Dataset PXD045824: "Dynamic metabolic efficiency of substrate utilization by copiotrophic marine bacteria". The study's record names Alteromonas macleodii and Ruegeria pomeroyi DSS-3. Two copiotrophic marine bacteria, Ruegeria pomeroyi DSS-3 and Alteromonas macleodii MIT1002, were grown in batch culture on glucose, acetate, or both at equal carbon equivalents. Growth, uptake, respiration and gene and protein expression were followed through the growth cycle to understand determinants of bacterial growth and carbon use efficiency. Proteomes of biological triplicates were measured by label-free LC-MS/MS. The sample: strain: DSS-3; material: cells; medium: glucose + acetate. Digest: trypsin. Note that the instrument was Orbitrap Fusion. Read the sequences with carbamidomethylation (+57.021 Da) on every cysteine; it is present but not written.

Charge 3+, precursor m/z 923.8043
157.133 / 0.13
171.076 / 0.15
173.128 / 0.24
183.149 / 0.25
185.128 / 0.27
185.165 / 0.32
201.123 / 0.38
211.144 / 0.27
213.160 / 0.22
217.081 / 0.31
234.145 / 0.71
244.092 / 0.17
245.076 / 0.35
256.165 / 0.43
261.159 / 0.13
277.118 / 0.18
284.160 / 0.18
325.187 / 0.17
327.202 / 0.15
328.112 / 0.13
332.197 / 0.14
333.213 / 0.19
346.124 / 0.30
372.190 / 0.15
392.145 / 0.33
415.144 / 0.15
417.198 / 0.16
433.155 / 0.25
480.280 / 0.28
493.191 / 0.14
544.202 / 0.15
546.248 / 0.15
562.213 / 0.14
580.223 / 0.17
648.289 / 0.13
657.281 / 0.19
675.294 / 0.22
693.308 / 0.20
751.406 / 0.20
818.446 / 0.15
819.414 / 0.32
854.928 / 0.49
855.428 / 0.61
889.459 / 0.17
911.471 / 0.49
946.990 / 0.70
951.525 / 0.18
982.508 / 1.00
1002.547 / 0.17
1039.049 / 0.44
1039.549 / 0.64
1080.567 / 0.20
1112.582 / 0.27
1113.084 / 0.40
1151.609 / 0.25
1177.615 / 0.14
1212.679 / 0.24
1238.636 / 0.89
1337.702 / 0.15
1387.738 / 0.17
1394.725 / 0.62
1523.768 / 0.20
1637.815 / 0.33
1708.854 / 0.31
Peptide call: LSTDEFLAALANEGVSAETVRDFVSK
Confidence: 99%
Could also be: nothing close
Modified residues: none | Chemical formula: C121H193N31O43 | Error: +1.5 ppm | Species: Ruegeria pomeroyi | Observed mass: 2768.391 Da
Identified fragments:
internal-LA-CO: 157.133
a2+: 173.128
internal-LA: 185.128
b2+: 201.123
internal-TD: 217.081
y2+: 234.145
internal-NE: 244.092
internal-DE: 245.076
internal-LAA: 256.165
internal-FL: 261.159
internal-EF: 277.118
b3-H2O+: 284.160
internal-AALA: 327.202
internal-TDE-H2O: 328.112
internal-FLA: 332.197
y3+: 333.213
internal-TDE: 346.124
internal-DEF: 392.145
b4+: 417.198
internal-STDE: 433.155
y4+: 480.280
internal-TDEF: 493.191
b6-H2O+: 675.294
b6+: 693.308
y6+: 751.406
y15++: 819.414
y16++: 854.928
y16++ isotope: 855.428
y17++: 911.471
y18++: 946.990
y8+: 951.525
y19++: 982.508
y20++: 1039.049
y20++ isotope: 1039.549
y9+: 1080.567
y21++: 1112.582
y21++ isotope: 1113.084
y10+: 1151.609
y11+: 1238.636
y12+: 1337.702
y13+: 1394.725
y14+: 1523.768
y15+: 1637.815
y16+: 1708.854